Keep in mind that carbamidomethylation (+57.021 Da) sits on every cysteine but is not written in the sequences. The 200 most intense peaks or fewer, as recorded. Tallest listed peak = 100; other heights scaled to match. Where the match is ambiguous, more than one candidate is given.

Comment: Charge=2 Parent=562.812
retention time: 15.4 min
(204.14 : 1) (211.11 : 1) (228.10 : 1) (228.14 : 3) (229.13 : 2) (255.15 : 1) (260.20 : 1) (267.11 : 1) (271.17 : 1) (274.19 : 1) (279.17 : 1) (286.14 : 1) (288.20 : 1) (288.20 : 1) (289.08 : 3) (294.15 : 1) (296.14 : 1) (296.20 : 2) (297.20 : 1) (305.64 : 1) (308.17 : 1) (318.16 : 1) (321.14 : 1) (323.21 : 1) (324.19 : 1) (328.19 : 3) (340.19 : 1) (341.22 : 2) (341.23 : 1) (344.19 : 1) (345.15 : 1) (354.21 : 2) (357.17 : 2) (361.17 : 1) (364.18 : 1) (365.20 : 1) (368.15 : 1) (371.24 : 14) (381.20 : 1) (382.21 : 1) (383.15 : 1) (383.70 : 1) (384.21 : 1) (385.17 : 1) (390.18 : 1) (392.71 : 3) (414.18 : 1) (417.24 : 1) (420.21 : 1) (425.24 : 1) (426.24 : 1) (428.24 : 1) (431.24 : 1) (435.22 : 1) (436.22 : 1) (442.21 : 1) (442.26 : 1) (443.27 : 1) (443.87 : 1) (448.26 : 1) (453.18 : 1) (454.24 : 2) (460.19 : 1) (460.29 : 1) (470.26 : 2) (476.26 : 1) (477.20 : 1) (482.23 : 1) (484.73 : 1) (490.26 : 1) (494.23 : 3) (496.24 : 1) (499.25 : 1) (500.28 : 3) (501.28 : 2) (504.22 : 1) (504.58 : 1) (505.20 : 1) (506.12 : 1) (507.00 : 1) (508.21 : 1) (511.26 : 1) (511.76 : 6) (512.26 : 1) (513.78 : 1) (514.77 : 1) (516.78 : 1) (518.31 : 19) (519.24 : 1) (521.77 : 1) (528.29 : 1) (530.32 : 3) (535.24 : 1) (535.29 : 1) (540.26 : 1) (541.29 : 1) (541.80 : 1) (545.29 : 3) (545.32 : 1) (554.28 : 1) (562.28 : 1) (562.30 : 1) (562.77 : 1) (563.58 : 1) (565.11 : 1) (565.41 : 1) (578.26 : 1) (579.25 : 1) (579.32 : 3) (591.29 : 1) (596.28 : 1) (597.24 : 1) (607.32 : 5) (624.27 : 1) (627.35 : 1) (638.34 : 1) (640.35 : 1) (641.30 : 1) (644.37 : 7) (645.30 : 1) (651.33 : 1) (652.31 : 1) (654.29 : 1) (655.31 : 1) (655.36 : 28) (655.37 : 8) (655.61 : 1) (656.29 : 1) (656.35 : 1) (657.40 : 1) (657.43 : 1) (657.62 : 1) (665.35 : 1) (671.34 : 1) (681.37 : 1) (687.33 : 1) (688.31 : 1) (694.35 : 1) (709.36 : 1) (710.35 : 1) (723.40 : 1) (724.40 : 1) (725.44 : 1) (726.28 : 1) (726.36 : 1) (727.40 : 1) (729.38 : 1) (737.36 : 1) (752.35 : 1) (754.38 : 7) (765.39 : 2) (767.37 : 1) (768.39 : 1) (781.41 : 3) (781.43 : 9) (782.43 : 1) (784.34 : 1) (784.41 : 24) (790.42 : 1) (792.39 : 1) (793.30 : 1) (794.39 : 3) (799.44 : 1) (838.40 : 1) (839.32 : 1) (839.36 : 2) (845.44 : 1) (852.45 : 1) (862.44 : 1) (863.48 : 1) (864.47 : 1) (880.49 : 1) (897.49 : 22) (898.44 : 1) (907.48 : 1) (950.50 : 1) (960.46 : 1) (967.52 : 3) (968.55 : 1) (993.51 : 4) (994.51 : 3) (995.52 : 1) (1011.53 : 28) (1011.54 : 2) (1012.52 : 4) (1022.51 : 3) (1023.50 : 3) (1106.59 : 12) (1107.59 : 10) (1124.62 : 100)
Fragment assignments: 274.19 is y(2) +VR; 371.24 is y(3) +P; 518.31 is y(4) +F; 655.37 is y(5) +H; 328.19 is y(5)^2+; 784.41 is y(6) +E; 392.71 is y(6)^2+; 897.49 is y(7) +L; 1011.54 is y(8) +N; 228.14 is b(2) +IN; 341.22 is b(3) +L; 470.26 is b(4) +E; 607.32 is b(5) +H; 754.38 is b(6) +F; 950.50 is b(8) +PV; 354.21 is y(3)-NH3; 638.34 is y(5)-NH3; 383.70 is y(6)-H2O^2+; 211.11 is b(2)-NH3; 323.21 is b(3)-H2O; 324.19 is b(3)-NH3; 737.36 is b(6)-NH3; 442.26 is a(4); 579.32 is a(5); 1124.62 is prec; 344.19 is int(FPV); 357.17 is int(NLE); 494.23 is int(NLEH); 384.21 is y(6)-H2O^2+ 13C
Putative peptide: INLEHFPVR - 99%
Elemental formula: C52H81N15O13; Calculated mass: 1123.6138 Da; Matched intensity: 50%; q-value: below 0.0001; From protein: hydroxymethylpyrimidine kinase (Amuc_0223, B2UMB7); Observed mass: 1123.609 Da

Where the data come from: Derived from Akkermansia muciniphila ATCC BAA-835. The study asks how glycans shape growth and protein expression of Akkermansia muciniphila, Bifidobacterium breve and Bifidobacterium longum in monoculture and pairwise co-culture. Cultures were grown anaerobically for 24 h in BHI base medium alone or with glucose + N-acetylglucosamine, mucin or arabinoxylan, with three biological replicates each, and analysed by label-free proteomics. Conditions of this sample: strain: ATCC BAA-835; treatment: monoculture; medium: BHI base medium; material: cell pellet; time: 24 h. For digestion, trypsin was used. Measurements were performed with timsTOF Pro as the instrument.